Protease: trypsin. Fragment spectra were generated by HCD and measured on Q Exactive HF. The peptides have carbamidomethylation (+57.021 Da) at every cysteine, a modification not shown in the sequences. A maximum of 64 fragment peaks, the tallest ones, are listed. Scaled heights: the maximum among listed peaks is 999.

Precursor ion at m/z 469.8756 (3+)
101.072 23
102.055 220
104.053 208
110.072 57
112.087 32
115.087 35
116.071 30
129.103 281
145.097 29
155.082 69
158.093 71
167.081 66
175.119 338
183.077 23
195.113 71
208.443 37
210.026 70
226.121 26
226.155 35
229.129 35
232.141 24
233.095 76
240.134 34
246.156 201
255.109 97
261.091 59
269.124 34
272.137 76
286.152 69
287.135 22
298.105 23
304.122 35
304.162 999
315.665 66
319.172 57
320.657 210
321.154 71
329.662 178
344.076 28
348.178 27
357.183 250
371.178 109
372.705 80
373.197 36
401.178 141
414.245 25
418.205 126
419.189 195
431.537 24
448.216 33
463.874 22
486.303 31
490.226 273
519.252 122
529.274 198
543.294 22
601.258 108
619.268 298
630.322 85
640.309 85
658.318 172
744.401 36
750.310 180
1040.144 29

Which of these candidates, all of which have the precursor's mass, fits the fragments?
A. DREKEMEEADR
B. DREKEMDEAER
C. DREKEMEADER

Option C. Matched b and y ions stand at 9 for A, 9 for B and 11 for C.

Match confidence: 99%
Peak annotations: {"102.055": "immonium E", "104.053": "immonium M", "112.087": "immonium R-NH3", "158.093": "y1-NH3", "175.119": "y1", "233.095": "EM-CO internal", "255.109": "b2-NH3", "261.091": "EM internal", "272.137": "b2", "286.152": "y2-H2O", "287.135": "y2-NH3", "304.162": "y2", "320.657": "b5-H2O 2+", "329.662": "b5 2+", "401.178": "b3", "414.245": "REK internal", "419.189": "y3", "431.537": "y10 3+", "463.874": "parent-H2O 3+", "490.226": "y4", "529.274": "b4", "601.258": "y5-H2O", "619.268": "y5", "630.322": "a5", "640.309": "b5-H2O", "658.318": "b5", "750.310": "y6"}